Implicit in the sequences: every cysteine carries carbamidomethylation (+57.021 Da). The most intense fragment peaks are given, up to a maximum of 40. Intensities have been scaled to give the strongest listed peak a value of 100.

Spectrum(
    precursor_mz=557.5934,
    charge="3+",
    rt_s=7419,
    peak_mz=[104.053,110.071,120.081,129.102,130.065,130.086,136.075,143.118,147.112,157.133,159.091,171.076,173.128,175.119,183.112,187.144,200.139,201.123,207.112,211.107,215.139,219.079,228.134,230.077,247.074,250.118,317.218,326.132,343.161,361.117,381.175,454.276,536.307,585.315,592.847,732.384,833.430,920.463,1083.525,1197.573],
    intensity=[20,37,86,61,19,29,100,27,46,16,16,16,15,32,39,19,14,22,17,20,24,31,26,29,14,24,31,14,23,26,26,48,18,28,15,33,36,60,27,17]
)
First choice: LNDMNYSTFMHGLK
How sure: 0.99
Other contenders: none close
Mods: none
Precursor error: -0.5 ppm
Explained intensity: 71%
Backbone bonds with an ion: 11 of 13
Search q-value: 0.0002
Observed mass: 1669.758 Da
Stretches of unproven order: L1-N2, G12-L13
Fragment annotation: imm M at 104.053; imm H at 110.071; imm F at 120.081; y1-H2O at 129.102; y1-NH3 at 130.086; imm Y at 136.075; y1 at 147.112; a2 at 200.139; b2-NH3 at 211.107; internal-DM-CO at 219.079; b2 at 228.134; internal-ND at 230.077; internal-DM at 247.074; y3 at 317.218; b3-NH3 at 326.132; b3 at 343.161; internal-NDM at 361.117; y4 at 454.276; y5 at 585.315; y6 at 732.384; y7 at 833.430; y8 at 920.463; y9 at 1083.525; y10 at 1197.573

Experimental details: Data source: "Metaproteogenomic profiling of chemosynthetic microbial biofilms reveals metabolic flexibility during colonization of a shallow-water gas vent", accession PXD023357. The sample: organism: microbial mat metagenome (Epsilon- and Gammaproteobacteria); material: filamentous microbial biofilm; setting: shallow-water marine gas vent, about 3 m depth; extract: total protein, Laemmli buffer and urea, in-gel trypsin digest; method: label-free nanoLC-MS/MS, C18, Q Exactive HF, data-dependent acquisition. Protease: trypsin.